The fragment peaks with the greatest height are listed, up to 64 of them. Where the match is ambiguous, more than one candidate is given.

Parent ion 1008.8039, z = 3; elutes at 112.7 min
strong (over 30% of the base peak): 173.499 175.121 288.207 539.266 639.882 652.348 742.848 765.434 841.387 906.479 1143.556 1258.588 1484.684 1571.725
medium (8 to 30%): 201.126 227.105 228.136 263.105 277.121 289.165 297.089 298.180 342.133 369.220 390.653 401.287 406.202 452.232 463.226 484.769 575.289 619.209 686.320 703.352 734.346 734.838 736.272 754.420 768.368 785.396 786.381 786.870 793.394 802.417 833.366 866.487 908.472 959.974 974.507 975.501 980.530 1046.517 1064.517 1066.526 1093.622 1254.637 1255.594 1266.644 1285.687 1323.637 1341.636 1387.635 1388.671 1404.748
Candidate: IAENFQVFDFELSPEDM(+31.99)NTLLSYNR
ID confidence: fairly high
Precursor error: +1.3 ppm; Cleavages seen: 17 of 24; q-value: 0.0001; Neutral mass: 3023.390 Da
Marked peaks: 175.121 (y1), 201.126 (internal LS), 227.105 (internal PE), 228.136 (internal QV), 263.105 (internal FD), 277.121 (internal FE), 289.165 (y2), 298.180 (internal LSP), 342.133 (internal PED), 452.232 (y3), 539.266 (y4), 575.289 (b5), 619.209 (internal PEDM(+31.99)N), 652.348 (y5), 686.320 (b6-NH3), 703.352 (b6), 742.848 (y12^2), 765.434 (y6), 785.396 (b7-NH3), 802.417 (b7), 866.487 (y7), 980.530 (y8), 1046.517 (b9-H2O), 1064.517 (b9), 1143.556 (y9), 1258.588 (y10), 1387.635 (y11), 1484.684 (y12), 1571.725 (y13)

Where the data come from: The sample under study is from Sus scrofa. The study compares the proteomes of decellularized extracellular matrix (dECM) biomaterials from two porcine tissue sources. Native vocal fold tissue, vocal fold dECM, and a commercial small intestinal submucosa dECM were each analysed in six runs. Conditions of this sample: material: small intestinal submucosa; treatment: decellularized (commercial). Enzymatic digestion was performed using trypsin. The peptides were measured on Orbitrap Fusion.